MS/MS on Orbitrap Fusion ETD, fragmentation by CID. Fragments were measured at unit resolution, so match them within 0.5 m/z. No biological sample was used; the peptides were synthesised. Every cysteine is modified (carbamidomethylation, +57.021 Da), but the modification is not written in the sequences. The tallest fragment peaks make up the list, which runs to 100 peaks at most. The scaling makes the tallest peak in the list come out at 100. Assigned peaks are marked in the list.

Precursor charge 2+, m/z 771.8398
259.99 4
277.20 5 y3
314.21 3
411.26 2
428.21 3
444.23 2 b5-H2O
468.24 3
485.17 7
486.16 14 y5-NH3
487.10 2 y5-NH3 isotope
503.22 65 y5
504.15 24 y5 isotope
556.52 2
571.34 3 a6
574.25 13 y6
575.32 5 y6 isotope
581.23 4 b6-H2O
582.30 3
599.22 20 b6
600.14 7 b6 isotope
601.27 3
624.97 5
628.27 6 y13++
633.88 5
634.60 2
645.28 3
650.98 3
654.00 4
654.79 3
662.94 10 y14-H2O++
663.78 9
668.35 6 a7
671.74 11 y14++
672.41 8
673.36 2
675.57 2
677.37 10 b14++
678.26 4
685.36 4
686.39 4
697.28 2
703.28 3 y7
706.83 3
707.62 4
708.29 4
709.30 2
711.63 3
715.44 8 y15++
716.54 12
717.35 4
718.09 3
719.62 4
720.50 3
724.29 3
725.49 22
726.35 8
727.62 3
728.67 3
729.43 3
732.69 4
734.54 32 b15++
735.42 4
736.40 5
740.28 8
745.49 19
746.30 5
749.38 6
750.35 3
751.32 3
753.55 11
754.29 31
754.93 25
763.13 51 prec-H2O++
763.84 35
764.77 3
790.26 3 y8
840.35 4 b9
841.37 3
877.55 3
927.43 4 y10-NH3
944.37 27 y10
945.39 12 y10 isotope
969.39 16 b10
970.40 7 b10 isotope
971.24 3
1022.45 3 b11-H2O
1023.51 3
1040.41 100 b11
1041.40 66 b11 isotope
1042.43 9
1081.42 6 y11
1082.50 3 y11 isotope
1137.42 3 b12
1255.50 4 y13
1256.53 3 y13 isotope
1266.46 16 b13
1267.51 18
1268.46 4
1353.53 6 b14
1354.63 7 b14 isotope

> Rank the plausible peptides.
LSSSSHPGSEAPESNG (0.99)

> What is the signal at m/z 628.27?
Peak at m/z 628.27, assigned y13++: the last 13 residues (SSHPGSEAPESNG), charge 2+.

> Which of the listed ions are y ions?
y3, y5, y6, y7, y8, y10, y11, y13, y14 and y15.

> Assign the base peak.
mz=1040.41; ion=b11; description=the first 11 residues (LSSSSHPGSEA), charge 1+

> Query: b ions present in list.
b6, b9, b10, b11, b12, b13, b14 and b15.